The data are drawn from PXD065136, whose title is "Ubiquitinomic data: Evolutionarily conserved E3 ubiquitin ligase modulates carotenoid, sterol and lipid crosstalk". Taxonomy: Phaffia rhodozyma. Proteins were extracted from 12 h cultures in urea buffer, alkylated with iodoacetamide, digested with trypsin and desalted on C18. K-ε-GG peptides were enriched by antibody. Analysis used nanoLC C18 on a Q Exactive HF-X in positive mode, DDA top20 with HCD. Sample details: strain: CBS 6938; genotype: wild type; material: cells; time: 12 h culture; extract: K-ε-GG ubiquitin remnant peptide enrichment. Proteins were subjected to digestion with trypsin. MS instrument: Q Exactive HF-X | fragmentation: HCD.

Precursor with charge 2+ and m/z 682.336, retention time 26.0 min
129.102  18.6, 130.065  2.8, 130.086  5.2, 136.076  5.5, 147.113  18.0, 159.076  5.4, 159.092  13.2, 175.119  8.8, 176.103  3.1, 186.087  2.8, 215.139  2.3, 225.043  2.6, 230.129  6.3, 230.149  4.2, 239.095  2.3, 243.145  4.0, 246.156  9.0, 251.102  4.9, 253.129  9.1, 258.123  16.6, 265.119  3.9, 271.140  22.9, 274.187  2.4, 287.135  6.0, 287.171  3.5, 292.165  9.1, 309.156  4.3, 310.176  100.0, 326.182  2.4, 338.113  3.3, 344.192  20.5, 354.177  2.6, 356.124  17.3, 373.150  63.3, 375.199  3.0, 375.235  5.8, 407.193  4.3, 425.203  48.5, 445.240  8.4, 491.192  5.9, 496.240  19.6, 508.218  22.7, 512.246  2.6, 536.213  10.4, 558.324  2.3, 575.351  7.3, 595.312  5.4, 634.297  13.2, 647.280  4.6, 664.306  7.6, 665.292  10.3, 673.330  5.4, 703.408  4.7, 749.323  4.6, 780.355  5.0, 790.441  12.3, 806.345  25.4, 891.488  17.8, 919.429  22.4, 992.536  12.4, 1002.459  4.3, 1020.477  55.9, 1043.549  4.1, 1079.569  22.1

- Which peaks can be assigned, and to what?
  175.119 → y1 +R
246.156 → y2 +A
375.199 → y3 +E
634.297 → y5 +QM
749.323 → y6 +D
806.345 → y7 +G
919.429 → y8 +L
1020.477 → y9 +T
344.192 → b2 +TK(+114.04)
445.240 → b3 +T
558.324 → b4 +L
1002.459 → y9-H2O
326.182 → b2-H2O
673.330 → p-H2O²⁺

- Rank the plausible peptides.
  - TK(+114.04)TLGDQMEAR: 99%

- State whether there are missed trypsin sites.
  The peptide contains none.

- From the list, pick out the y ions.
  y1, y2, y3, y5, y6, y7, y8 and y9.

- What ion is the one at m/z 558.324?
  The annotation at m/z 558.324 is b4, which stands for the first 4 residues (TKTL), charge 1+.